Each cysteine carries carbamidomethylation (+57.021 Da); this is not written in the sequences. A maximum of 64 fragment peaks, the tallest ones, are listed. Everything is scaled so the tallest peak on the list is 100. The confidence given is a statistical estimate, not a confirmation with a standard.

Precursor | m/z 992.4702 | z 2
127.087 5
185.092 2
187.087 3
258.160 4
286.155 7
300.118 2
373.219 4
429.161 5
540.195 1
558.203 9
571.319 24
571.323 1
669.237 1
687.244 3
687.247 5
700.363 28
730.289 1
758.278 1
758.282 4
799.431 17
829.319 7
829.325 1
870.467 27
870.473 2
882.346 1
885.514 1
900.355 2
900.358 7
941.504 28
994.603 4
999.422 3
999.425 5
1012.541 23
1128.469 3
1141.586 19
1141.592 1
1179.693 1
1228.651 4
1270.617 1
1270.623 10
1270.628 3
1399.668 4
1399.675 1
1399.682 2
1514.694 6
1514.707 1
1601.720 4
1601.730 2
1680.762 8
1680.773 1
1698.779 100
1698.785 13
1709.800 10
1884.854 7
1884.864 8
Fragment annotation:
y3+ +PTR: 373.22
y5+ +PT: 571.32
y6+ +E: 700.36
y7+ +V: 799.43
y8+ +A: 870.47
y9+ +A: 941.50
y10+ +A: 1012.54
y11+ +E: 1141.59
y12+ +E: 1270.63
y13+ +E: 1399.67
y14+ +D: 1514.69
y15+ +S: 1601.73
y16+ +P: 1698.79
y17+ +W: 1884.86
b2+ +VW: 286.16
y16-H2O+: 1680.77
a2+: 258.16
PS internal: 185.09
PSD internal: 300.12
PSDE internal: 429.16
PSDEE internal: 558.20
PSDEEE internal: 687.25
Best candidate: VWPSDEEEAAAVEPTPTR - 99%
Calculated monoisotopic mass: 1982.9222 Da
Share of listed intensity explained: 54%
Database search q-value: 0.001
Measured neutral mass: 1982.926 Da

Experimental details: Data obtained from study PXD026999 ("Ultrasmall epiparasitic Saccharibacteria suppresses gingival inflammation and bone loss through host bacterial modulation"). Source organism: Schaalia odontolytica. The sample: material: cell wall; medium: brain heart infusion (BHI) broth; time: 24 h growth; extract: mutanolysin-released cell wall proteins. enzyme=trypsin. Instrument for these spectra: Orbitrap Fusion.